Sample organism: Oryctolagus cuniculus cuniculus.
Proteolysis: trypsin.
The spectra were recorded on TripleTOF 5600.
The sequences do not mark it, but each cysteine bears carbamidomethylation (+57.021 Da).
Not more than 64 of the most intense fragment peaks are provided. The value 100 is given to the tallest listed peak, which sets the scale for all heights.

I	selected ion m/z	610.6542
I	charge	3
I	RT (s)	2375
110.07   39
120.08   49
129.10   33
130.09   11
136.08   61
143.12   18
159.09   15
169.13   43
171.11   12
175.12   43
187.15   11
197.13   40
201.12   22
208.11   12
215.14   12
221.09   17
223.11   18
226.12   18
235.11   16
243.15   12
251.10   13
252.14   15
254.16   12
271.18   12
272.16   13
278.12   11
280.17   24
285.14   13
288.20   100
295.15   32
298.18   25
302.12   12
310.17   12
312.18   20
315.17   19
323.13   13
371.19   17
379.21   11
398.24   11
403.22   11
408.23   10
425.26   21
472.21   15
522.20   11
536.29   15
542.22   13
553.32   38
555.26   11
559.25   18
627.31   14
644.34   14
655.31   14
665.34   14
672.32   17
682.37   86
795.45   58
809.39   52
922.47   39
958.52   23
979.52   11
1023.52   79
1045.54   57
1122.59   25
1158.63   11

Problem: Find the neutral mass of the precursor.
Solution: 1828.941 Da; that is (m/z − 1.00728) times 3.

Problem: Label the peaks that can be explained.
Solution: 682.37 (y5+) | 136.08 (imm Y) | 795.45 (y6+) | 1045.54 (y8+) | 175.12 (y1+) | 110.07 (imm H) | 553.32 (y4+) | 295.15 (y2-NH3+) | 958.52 (y7+) | 425.26 (y3+) | 312.18 (y2+) | 315.17 (NSL internal) | 559.25 (b5+) | 672.32 (b6+) | 371.19 (LEQ internal) | 536.29 (y4-NH3+) | 472.21 (b4+) | 665.34 (y5-NH3+) | 655.31 (b6-NH3+) | 644.34 (a6+) | 542.22 (b5-NH3+) | 1158.63 (y9+) | 408.23 (y3-NH3+)

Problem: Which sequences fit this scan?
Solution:
- DNKNSLISYLEQIHR, probability 99%
Another precursor seems to contribute: PVTLGYWDIR [z=2] - 197.13 (b2+) | 288.20 (y2+) | 298.18 (b3+) | 809.39 (y6+) | 922.47 (y7+) | 1023.52 (y8+) | 1122.59 (y9+)